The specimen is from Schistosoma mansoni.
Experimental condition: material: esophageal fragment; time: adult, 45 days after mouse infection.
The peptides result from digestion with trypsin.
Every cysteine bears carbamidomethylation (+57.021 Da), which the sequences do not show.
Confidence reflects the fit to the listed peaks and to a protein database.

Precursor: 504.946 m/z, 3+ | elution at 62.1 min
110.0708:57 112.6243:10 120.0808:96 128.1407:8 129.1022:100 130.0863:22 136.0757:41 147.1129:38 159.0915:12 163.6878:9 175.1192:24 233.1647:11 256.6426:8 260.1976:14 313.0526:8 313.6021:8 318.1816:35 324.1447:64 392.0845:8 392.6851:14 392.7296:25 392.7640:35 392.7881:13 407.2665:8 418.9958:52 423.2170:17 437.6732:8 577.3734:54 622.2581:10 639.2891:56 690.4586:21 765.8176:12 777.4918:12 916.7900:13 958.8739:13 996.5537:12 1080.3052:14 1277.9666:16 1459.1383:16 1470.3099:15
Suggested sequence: WHVTDPSLGLFIK (99%)
PTMs: none | Calculated mass: 1511.8136 Da | Matched intensity: 60% | Bonds covered: 9 of 12 | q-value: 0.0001 | From protein: tRNA selenocysteine-associated protein 1 (G4VNR3) | Species: Schistosoma mansoni
Explained peaks:
ion	m/z
y1-H2O	129.1022
immonium F	120.0808
b2	324.1447
immonium H	110.0708
b5	639.2891
y5	577.3734
y1	147.1129
internal-GLF	318.1816
y1-NH3	130.0863
y6	690.4586
b3	423.2170
y2	260.1976
immonium W	159.0915
y7	777.4918
y3	407.2665